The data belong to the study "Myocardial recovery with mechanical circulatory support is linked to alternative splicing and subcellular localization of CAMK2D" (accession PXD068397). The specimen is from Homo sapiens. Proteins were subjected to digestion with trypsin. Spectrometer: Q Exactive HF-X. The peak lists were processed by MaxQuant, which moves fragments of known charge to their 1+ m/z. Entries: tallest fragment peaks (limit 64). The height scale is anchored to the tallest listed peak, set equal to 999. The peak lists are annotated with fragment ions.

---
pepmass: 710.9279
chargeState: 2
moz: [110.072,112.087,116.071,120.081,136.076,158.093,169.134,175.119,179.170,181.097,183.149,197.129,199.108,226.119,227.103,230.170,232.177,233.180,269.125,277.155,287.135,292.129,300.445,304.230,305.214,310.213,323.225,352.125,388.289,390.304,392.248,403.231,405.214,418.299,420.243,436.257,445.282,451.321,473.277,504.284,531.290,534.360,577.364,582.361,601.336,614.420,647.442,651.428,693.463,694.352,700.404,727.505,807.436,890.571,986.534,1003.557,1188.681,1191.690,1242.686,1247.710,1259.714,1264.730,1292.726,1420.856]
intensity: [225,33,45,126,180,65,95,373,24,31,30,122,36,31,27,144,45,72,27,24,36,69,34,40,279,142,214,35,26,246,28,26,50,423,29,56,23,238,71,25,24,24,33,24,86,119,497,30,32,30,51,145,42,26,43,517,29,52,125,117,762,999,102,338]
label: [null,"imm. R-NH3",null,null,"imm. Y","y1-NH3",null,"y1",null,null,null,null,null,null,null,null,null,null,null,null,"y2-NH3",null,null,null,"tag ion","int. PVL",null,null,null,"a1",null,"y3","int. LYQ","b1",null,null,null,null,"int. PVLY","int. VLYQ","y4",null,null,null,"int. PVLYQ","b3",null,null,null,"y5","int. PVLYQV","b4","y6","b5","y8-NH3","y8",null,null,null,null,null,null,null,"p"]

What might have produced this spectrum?
[TMTpro]-LPVLYQVER
Match confidence: very strong
Could also be: none close

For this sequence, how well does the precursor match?
The m/z should be 710.9278 in theory, so the error is +0.1 ppm.

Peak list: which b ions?
b1, b3, b4 and b5.